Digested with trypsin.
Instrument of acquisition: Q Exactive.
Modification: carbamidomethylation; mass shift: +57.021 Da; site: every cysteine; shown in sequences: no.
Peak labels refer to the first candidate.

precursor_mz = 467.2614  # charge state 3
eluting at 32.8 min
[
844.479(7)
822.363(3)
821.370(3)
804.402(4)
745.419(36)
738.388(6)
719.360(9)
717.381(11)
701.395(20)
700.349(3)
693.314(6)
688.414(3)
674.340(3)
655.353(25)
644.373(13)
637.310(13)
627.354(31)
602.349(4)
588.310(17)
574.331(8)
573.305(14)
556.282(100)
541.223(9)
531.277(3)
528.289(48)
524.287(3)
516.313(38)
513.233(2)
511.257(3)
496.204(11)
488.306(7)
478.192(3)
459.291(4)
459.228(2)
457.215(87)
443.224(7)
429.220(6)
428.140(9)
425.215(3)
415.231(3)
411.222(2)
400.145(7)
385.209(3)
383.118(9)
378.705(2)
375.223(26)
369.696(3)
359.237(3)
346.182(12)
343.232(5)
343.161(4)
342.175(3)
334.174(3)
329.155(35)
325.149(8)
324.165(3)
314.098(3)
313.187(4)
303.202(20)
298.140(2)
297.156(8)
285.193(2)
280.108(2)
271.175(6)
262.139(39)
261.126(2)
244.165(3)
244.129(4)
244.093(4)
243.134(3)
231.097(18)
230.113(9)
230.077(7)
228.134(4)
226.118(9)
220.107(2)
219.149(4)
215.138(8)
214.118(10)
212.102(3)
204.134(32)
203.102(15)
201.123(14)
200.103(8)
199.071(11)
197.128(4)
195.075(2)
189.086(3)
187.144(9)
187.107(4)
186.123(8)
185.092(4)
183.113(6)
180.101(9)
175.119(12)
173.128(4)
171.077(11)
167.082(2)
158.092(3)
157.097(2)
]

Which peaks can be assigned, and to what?
204.13 is y2; 303.20 is y3; 459.29 is y5; 516.31 is y6; 644.37 is y7; 745.42 is y8; 844.48 is y9; 329.16 is b3; 457.22 is b4; 556.28 is b5; 655.35 is b6; 378.71 is b7(2+); 186.12 is y2-H2O; 187.11 is y2-NH3; 285.19 is y3-H2O; 220.11 is b4-H2O(2+); 738.39 is b7-H2O; 369.70 is b7-H2O(2+); 429.22 is a4; 528.29 is a5; 627.35 is a6; 157.10 is int GV; 173.13 is int VT-CO; 183.11 is int VT-H2O; 201.12 is int VT; 212.10 is int TQ-H2O; 214.12 is int GGV; 228.13 is int QV; 230.11 is int TQ; 244.09 is int DQ; 313.19 is int GGVV; 342.18 is int QGGV; 343.16 is int DQV

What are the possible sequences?
1) RGDQVVTQGGVVGK (firm, 99%)

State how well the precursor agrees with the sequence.
Expected m/z 467.2599; deviation +3.2 ppm.

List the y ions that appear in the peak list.
y2, y3, y5, y6, y7, y8 and y9.

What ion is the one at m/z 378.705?
You are looking at b7(2+) at m/z 378.705, which corresponds to the first 7 residues (RGDQVVT), charge 2+.